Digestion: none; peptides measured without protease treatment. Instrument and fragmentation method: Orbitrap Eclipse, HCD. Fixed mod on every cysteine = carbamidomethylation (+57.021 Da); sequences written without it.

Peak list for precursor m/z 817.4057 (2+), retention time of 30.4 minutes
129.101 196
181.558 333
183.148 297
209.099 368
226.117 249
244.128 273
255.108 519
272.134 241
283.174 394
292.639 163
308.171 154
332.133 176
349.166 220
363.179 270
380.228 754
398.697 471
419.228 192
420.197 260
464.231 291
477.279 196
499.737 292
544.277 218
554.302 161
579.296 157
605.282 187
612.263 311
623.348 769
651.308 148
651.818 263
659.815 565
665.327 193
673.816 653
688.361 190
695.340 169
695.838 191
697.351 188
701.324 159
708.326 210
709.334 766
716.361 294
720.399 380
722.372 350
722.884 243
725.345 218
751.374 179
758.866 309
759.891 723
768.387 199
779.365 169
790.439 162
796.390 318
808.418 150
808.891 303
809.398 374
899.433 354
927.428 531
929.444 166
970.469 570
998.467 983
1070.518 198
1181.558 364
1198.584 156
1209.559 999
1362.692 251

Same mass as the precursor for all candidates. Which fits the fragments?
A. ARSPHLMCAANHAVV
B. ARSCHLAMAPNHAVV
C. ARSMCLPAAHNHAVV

Answer: B

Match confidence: near certain
Fragment ions:
b11 1209.56
b9 998.47
b13(2+) 709.33
b12(2+) 673.82
a9 970.47
b8 927.43
b7(2+) 398.70
p-17(2+) M+1 809.40
a11 1181.56
a8 899.43
b7 796.39
b5 612.26
b14(2+) 758.87
p-17(2+) 808.89
b9(2+) 499.74
internal APNH 420.20
b6 725.35
b6-17 708.33
b11(2+) 605.28
b7-17 779.37
internal HAV 308.17